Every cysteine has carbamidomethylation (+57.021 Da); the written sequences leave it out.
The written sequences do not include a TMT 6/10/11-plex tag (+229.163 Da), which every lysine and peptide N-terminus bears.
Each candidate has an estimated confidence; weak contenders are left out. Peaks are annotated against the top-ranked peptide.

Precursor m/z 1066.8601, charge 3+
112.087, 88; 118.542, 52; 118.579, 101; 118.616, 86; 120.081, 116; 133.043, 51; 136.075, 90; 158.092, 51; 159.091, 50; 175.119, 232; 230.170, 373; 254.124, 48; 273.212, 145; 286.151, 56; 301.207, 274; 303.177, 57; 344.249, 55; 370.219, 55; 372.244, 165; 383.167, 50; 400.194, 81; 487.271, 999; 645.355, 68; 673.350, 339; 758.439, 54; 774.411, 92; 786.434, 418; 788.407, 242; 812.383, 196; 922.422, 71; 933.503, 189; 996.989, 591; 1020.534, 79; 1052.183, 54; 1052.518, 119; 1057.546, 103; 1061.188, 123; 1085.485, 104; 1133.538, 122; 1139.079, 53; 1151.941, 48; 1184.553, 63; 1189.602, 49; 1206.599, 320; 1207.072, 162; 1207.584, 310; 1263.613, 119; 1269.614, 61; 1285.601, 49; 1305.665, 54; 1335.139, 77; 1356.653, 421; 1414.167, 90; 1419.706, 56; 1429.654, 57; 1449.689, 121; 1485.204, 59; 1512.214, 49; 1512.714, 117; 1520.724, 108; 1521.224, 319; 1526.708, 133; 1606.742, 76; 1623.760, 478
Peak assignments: imm(R-NH3) = 112.087; imm(F) = 120.081; imm(C(cam)) = 133.043; imm(Y) = 136.075; y1-NH3+ = 158.092; imm(W) = 159.091; y1+ = 175.119; tag ion = 230.170; a1+ = 273.212; y2-NH3+ = 286.151; b1+ = 301.207; y2+ = 303.177; a2+ = 344.249; internal VNR = 370.219; b2+ = 372.244; y3-NH3+ = 400.194; b3+ = 487.271; a4+ = 645.355; b4+ = 673.350; a5+ = 758.439; b5+ = 786.434; b12++ = 788.407; y14++ = 812.383; y7+ = 922.422; b6+ = 933.503; y17++ = 996.989; b7+ = 1020.534; b18++ = 1057.546; prec-NH3+++ = 1061.188; y8+ = 1085.485; y20++ = 1133.538; b19++ = 1139.079; y9+ = 1184.553; b20++ = 1189.602; b9+ = 1206.599; y21++ = 1207.072; y21++ M+1 = 1207.584; y22++ = 1263.613; b21++ = 1269.614; y10+ = 1285.601; b10+ = 1305.665; b22++ = 1335.139; y23++ = 1356.653; y24++ = 1414.167; b11+ = 1419.706; y12+ = 1429.654; y25++ = 1449.689; y13+ = 1526.708; y14-NH3+ = 1606.742; y14+ = 1623.760
What it could be: {"AADWLFSADVNRPPGSTVYTCMLNQR": "99%"}
Modifications: only the fixed ones; Theoretical neutral mass: 3197.5589 Da; Precursor error: -0.1 ppm; Cleavages seen: 22 of 25; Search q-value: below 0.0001; Taxon: Mus musculus; Precursor neutral mass: 3197.558 Da; Stretches of unproven order: A8-D9, G15-S16, L23-N24

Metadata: Organism(s): Mus musculus. Recorded for this sample: strain: C57BL/6N; sex: male and female mixed in TMT set. Proteolysis: trypsin. The instrument in this experiment was Orbitrap Exploris 240; ions were fragmented by HCD.